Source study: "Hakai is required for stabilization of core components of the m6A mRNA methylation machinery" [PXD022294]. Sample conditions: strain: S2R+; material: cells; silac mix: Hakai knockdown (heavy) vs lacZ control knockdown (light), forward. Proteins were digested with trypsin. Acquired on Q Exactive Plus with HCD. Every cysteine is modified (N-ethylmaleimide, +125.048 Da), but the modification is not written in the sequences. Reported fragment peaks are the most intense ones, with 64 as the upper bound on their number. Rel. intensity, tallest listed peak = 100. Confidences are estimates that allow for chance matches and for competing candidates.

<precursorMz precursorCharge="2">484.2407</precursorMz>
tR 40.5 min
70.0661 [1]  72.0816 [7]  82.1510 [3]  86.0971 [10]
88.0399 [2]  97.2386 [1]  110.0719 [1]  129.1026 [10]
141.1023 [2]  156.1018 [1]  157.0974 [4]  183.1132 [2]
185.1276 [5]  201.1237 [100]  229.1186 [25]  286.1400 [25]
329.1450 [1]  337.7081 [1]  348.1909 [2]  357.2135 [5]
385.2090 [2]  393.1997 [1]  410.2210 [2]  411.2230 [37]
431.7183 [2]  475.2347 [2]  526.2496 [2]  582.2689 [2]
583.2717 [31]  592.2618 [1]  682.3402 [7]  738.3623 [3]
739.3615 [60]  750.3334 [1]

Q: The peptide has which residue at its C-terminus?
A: R (arginine).

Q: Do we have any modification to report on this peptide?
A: Reportable modification: yes; a heavy SILAC label on R9.

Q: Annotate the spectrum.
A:
201.1237	a2
739.3615	y7
411.2230	y3
583.2717	y5
286.1400	b3
229.1186	b2
86.0971	imm(L/I)
129.1026	internal GV-28
72.0816	imm(V)
682.3402	y6
185.1276	y1
357.2135	a4
157.0974	internal GV
385.2090	b4
88.0399	a1
526.2496	y4
475.2347	precursor-18^2
329.1450	internal GVGD
70.0661	imm(P)

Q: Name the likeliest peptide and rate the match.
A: DIGVGDPER(+10) (prob. 0.99)

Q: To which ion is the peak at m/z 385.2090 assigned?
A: The m/z 385.2090 peak is b4, meaning the first 4 residues (DIGV), charge 1+.

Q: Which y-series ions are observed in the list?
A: y1, y3, y4, y5, y6 and y7.

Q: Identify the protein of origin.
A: Dipeptidase B, isoform A (Dip-B, Q9VFQ9), residues 176 to 184.